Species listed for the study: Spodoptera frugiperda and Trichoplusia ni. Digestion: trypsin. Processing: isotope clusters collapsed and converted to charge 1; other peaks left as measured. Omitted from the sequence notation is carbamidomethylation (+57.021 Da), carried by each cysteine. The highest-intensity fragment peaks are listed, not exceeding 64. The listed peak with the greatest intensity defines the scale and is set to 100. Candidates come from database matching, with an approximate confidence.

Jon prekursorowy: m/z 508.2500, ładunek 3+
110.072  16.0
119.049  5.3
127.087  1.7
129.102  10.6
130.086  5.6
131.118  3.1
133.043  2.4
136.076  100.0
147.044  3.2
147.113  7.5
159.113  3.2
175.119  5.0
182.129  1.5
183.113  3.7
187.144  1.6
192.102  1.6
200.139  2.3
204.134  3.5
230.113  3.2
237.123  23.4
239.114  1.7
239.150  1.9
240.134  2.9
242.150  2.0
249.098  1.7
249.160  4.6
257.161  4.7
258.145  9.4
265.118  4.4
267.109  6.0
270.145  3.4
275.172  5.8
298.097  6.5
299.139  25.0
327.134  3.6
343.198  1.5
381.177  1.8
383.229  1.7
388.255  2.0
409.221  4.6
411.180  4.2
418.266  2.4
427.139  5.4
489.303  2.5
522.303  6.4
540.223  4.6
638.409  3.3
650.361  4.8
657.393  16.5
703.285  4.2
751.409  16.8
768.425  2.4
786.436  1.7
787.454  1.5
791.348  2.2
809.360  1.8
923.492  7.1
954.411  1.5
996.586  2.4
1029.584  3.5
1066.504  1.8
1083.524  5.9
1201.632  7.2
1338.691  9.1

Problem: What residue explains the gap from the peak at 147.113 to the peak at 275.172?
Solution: The gap is 128.059, which matches glutamine (Q), residue mass 128.059.

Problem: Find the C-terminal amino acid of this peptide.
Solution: Residue: lysine (K).

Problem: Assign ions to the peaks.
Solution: y1+ +K = 147.11; y2+ +Q = 275.17; y3+ +I = 388.26; y4+ +T = 489.30; y6+ +PA = 657.39; y7+ +E = 786.44; y8+ +H = 923.49; y9+ +C = 1083.52; b2+ +YY = 327.13; y1-H2O+ = 129.10; y1-NH3+ = 130.09; y2-H2O+ = 257.16; y2-NH3+ = 258.15; y7-H2O+ = 768.43; y9-NH3+ = 1066.50; a2+ = 299.14; internal HE-CO = 239.11; internal IQ = 242.15; internal HE-H2O = 249.10; internal HE = 267.11; internal PAT = 270.15; internal CH = 298.10; internal TIQ = 343.20; internal PATI = 383.23; internal ICH = 411.18; internal CHE = 427.14; internal ICHE = 540.22; imm H = 110.07; imm C(cam) = 133.04; imm Y = 136.08

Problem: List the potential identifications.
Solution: YYICHEPATIQK
Reliability: 0.99
Competing matches: none close

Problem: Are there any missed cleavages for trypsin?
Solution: No, none.

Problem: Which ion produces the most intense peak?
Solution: m/z 136.076 corresponds to imm Y, i.e. the immonium ion of tyrosine.

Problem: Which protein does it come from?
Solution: Phosphopentomutase (LOC118265411, A0A9R0CYY6, Spodoptera frugiperda), residues 471 to 482; it is shared, with other genes numbering 1.

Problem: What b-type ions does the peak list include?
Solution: b2.